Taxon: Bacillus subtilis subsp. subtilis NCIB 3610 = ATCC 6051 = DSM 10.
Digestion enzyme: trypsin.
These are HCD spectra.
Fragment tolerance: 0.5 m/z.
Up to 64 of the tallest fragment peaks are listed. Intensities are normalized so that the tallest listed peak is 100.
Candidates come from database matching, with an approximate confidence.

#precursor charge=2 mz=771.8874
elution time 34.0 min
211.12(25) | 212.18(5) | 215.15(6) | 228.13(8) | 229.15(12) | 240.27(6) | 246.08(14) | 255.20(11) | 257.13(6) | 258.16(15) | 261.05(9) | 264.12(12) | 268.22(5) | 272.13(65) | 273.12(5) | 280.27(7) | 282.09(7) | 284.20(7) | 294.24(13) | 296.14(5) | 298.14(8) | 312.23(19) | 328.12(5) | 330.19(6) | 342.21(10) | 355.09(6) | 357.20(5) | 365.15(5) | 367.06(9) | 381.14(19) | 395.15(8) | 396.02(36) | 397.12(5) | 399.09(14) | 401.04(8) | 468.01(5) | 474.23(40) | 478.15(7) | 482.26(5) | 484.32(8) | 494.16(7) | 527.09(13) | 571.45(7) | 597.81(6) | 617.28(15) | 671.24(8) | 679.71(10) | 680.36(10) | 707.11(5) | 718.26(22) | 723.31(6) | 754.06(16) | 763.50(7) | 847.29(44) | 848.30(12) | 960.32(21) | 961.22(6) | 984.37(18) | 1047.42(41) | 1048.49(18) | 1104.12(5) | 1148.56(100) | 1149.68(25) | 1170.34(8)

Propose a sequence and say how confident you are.
PSPITSIETSEEPR (0.99)

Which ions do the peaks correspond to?
272.13 [y2]; 401.04 [y3]; 617.28 [y5]; 718.26 [y6]; 847.29 [y7]; 960.32 [y8]; 1047.42 [y9]; 1148.56 [y10]; 679.71 [y12++]; 723.31 [y13++]; 282.09 [b3]; 395.15 [b4]; 264.12 [b3-H2O]; 478.15 [b5-H2O]; 848.30 [y7 isotope]; 961.22 [y8 isotope]; 1048.49 [y9 isotope]; 1149.68 [y10 isotope]

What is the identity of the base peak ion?
Ion: y10. m/z: 1148.56. Corresponds to the last 10 residues (TSIETSEEPR), charge 1+.